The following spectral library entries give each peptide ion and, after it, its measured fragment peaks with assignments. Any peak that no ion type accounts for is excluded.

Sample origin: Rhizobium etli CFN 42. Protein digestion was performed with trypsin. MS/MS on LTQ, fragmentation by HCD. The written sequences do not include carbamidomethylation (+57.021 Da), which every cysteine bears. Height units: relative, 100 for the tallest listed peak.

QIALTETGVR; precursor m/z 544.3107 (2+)
[
175.120   33 y1+
197.129   16 internal-LT-H2O
214.156   39 a2+
215.141   6 internal-LT
224.140   14 b2-H2O+
242.151   13 b2+
295.178   8 b3-H2O+
296.162   9 b3-NH3+
313.189   7 b3+
414.735   5 y8-H2O++
432.259   16 y4+
535.306   67 precursor-H2O++
561.301   24 y5+
662.350   72 y6+
775.437   35 y7+
846.472   100 y8+
]
Confidence: confident, 99%

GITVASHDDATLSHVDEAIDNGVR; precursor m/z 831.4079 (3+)
[
110.072   41 immonium H
143.119   30 a2+
171.114   19 b2+
175.120   32 y1+
225.100   10 internal-SH
254.151   31 b3-H2O+
272.162   43 b3+
302.099   9 internal-DDA
331.210   12 y3+
353.220   23 b4-H2O+
445.254   48 y4+
560.283   17 y5+
612.805   16 y11++
673.367   12 y6+
694.336   19 b14-H2O++
703.341   13 b14++
741.024   14 y21+++
744.404   19 y7+
774.708   15 y22+++
873.446   29 y8+
913.933   15 y17++
967.449   11 b10+
982.463   26 y18++
988.474   100 y9+
1017.471   9 y19-NH3++
1025.978   36 y19++
1050.486   10 b11-H2O+
1052.496   9 y20-H2O++
1061.498   43 y20++
1068.504   12 b11+
1087.542   70 y10+
1161.555   14 y22++
1181.582   14 b12+
1224.600   21 y11+
1246.609   9 precursor++
1250.611   28 b13-H2O+
1268.615   25 b13+
1311.634   31 y12+
]
Confidence: confident, 99%

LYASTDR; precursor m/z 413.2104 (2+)
[
112.088   1 immonium R-NH3
136.076   50 immonium Y
158.093   3 y1-NH3+
159.077   1 internal-AS
175.120   24 y1+
207.114   3 internal-YA-CO
217.083   1 internal-TD
235.109   2 internal-YA
249.161   50 a2+
273.121   4 y2-NH3+
277.156   10 b2+
290.147   1 y2+
374.169   3 y3-NH3+
391.195   4 y3+
461.202   2 y4-NH3+
478.228   20 y4+
531.254   6 y5-H2O+
532.237   3 y5-NH3+
549.265   100 y5+
694.322   1 y6-H2O+
695.304   1 y6-NH3+
712.329   36 y6+
]
Confidence: confident, 99%

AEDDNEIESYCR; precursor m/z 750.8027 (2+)
[
136.076   7 immonium Y
173.093   33 a2+
175.120   18 y1+
201.088   25 b2+
244.093   9 internal-NE
245.078   3 internal-ED
316.116   7 b3+
318.124   3 y2-NH3+
335.151   12 y2+
359.119   3 internal-DNE
413.132   3 b4-H2O+
431.144   7 b4+
474.149   10 internal-EDDN
498.216   17 y3+
528.161   10 b5-NH3+
585.247   52 y4+
657.202   12 b6-NH3+
674.232   11 b6+
696.278   10 y5-H2O+
714.290   100 y5+
742.291   3 precursor-NH3++
827.375   85 y6+
938.407   6 y7-H2O+
956.418   29 y7+
1070.461   25 y8+
1185.487   15 y9+
1283.499   8 y10-NH3+
1300.515   38 y10+
]
Confidence: confident, 99%

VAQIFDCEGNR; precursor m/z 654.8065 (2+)
[
120.082   7 immonium F
143.119   10 a2+
171.114   15 b2+
175.120   12 y1+
200.104   10 internal-AQ
214.156   10 internal-QI-CO
242.151   5 internal-QI
299.173   46 b3+
313.188   4 internal-AQI
346.185   9 y3+
384.263   4 a4+
412.257   5 b4+
449.183   3 y7++
475.228   6 y4+
560.748   17 y9-H2O++
635.259   25 y5+
750.287   36 y6+
897.355   100 y7+
1010.440   54 y8+
1121.478   10 y9-NH3+
1138.501   9 y9+
1209.540   4 y10+
]
Confidence: confident, 99%

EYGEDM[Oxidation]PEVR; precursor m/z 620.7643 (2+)
[
136.077   33 immonium Y
175.120   100 y1+
265.120   54 a2+
274.189   28 y2+
275.104   27 b2-H2O+
500.285   86 y4+
647.321   66 y5+
698.349   20 y6-CH4SO+
762.349   36 y6+
884.415   31 y8-CH4SO+
]
Confidence: confident, 99%